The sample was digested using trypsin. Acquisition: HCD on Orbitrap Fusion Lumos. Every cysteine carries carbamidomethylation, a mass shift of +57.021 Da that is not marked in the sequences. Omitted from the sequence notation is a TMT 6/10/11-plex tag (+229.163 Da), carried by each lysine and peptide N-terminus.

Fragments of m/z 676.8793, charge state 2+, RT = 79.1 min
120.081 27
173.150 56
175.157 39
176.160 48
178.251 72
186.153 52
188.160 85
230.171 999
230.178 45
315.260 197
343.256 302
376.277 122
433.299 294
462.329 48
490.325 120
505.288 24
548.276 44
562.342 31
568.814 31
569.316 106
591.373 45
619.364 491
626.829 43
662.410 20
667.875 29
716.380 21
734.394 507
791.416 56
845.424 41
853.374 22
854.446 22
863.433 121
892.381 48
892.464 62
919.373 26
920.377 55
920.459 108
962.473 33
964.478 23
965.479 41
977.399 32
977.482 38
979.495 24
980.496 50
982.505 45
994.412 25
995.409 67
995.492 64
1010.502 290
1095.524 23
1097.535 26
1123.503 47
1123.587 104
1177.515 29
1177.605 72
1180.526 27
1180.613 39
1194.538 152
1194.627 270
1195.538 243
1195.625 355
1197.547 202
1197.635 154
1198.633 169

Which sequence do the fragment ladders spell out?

The neutral mass is 1351.744 Da for the 2+ precursor at m/z 676.8793.

y ions read from the C-terminal end; the starting point is water plus a proton (19.018):
y1 376.277: +357.259 = K(+229.16)
y2 433.299: +57.022 = G
y3 562.342: +129.043 = E
y? 863.433: +301.091 = perhaps D + W (order unknown)
y? 1010.502: +147.069 = F
MH+ minus the last y ion: 342.25 = L/I with the terminal +229.16

b series, reading in from the N-terminus, initial value a proton (1.007):
b1 343.256: +342.249 = L/I with the terminal +229.16
b2 490.325: +147.069 = F
b3 619.364: +129.039 = E
b4 734.394: +115.030 = D
b5 791.416: +57.022 = G
b6 920.459: +129.043 = E
b7 977.482: +57.023 = G
From the final b ion to the full peptide (MH+, water subtracted): 357.26 = K(+229.16)

The matched peptide is LFEDGEGK, calculated mass 1351.739 Da. The mass differences alone cannot distinguish L from I.

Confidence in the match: 0.99
Annotation: y_1 376.277 | y_2 433.299 | y_3 562.342 | y_6 863.433 | y_7 1010.502 | b_1 343.256 | b_2 490.325 | b_3 619.364 | b_4 734.394 | b_5 791.416 | b_6 920.459 | b_7 977.482 | y_6-H2O 845.424 | b_4-H2O 716.380 | a_1 315.260 | a_2 462.329 | a_3 591.373 | a_6 892.464 | parent-H2O++ 667.875 | Imm-F 120.081 | tag ion 230.171